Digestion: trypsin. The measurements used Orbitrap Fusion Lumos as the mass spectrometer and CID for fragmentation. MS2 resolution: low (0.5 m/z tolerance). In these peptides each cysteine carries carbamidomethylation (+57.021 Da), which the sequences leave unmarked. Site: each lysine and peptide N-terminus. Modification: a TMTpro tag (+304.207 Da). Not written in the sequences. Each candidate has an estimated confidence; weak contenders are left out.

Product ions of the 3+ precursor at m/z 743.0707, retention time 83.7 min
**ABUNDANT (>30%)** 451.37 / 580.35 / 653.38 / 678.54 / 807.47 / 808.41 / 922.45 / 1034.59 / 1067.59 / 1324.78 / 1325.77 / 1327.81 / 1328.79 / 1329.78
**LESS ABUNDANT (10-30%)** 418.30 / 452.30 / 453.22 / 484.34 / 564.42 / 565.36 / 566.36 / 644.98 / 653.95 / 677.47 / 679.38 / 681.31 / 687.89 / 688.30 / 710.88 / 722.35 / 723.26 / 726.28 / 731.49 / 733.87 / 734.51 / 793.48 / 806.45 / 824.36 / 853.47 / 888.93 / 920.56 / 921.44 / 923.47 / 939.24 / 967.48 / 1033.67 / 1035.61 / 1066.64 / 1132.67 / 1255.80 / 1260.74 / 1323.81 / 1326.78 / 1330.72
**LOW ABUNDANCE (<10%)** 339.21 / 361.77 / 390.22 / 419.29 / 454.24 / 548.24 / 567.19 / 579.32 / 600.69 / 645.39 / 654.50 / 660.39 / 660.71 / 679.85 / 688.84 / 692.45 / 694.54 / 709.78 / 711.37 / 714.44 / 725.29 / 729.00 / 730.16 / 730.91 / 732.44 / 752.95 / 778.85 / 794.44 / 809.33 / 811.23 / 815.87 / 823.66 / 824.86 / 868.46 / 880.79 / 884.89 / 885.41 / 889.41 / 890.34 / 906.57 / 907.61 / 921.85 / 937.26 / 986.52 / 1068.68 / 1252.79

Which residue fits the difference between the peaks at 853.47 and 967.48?
Gap 114.01: asparagine (N), residue mass 114.04.

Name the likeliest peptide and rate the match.
QNFIDPLQNLCEK, probability 99%

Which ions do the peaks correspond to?
451.37: y1
580.35: y2
853.47: y4
967.48: y5
484.34: y5++
548.24: y6++
653.38: y8++
710.88: y9++
694.54: b3
807.47: b4
922.45: b5
1132.67: b7
1260.74: b8
687.89: b9++
824.36: b11++
722.35: y3-H2O
888.93: b12++ or y12-H2O++
452.30: y1 13C
923.47: b5 13C

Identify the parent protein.
Endophilin-A2 (SH3GL1, Q99961), residues 137 to 149.

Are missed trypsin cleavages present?
Count: 0.

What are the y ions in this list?
y1, y2, y4, y5, y6, y8 and y9.